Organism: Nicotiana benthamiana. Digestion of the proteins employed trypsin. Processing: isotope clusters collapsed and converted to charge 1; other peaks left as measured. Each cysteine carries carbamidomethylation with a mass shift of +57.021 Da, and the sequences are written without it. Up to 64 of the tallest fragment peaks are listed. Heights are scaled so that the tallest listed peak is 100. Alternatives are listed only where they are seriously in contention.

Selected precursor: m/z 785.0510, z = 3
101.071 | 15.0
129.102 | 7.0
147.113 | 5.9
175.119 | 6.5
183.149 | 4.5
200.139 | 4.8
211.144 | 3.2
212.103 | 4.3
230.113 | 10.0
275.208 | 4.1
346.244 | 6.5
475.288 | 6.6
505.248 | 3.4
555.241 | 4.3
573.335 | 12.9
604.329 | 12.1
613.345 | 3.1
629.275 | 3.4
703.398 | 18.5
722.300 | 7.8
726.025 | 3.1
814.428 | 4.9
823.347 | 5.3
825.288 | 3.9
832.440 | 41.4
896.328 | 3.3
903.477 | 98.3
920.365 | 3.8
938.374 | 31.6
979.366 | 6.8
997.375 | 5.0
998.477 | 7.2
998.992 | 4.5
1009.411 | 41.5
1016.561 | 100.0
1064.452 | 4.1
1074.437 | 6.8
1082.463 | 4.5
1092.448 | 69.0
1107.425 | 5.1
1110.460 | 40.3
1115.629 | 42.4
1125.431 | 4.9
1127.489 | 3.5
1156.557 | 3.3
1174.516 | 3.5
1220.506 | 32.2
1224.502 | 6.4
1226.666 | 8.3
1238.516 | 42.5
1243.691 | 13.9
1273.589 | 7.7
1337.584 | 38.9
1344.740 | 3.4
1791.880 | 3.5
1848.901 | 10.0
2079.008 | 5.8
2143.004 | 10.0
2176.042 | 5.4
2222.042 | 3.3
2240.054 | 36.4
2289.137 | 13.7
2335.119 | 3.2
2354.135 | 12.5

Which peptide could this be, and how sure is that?
LPM(+15.99)FGCTDATQVLAEVEEAKK
Est. probability: 99%

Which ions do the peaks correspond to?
{"101.071": "Imm-Q", "129.102": "y1-H2O", "147.113": "y1", "183.149": "a2", "200.139": "AK internal", "211.144": "b2", "212.103": "TQ-H2O internal", "230.113": "TQ internal", "275.208": "y2", "346.244": "y3", "475.288": "y4", "505.248": "b4", "604.329": "y5", "613.345": "y11-H2O²⁺", "703.398": "y6", "722.300": "b6", "814.428": "y7-H2O", "823.347": "b7", "832.440": "y7", "903.477": "y8", "920.365": "b8-H2O", "938.374": "b8", "1009.411": "b9", "1016.561": "y9", "1082.463": "a10", "1092.448": "b10-H2O", "1110.460": "b10", "1115.629": "y10", "1174.516": "b11-CH4SO", "1220.506": "b11-H2O", "1226.666": "y11-NH3", "1238.516": "b11", "1243.691": "y11", "1273.589": "b12-CH4SO", "1337.584": "b12", "1344.740": "y12", "1791.880": "y16", "1848.901": "y17", "2079.008": "y19-CH4SO", "2143.004": "y19", "2222.042": "y20-H2O", "2240.054": "y20"}

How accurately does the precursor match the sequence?
The error is -1.3 ppm relative to the theoretical m/z of 785.0520.

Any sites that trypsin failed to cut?
missed=1; after K20.

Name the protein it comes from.
Ribulose bisphosphate carboxylase small subunit, chloroplastic 1 (RBCS1, P69250, Nicotiana sylvestris), residues 129 to 149 (shared; other genes: 12).

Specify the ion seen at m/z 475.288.
It is y4 at m/z 475.288: the last 4 residues (EAKK), charge 1+.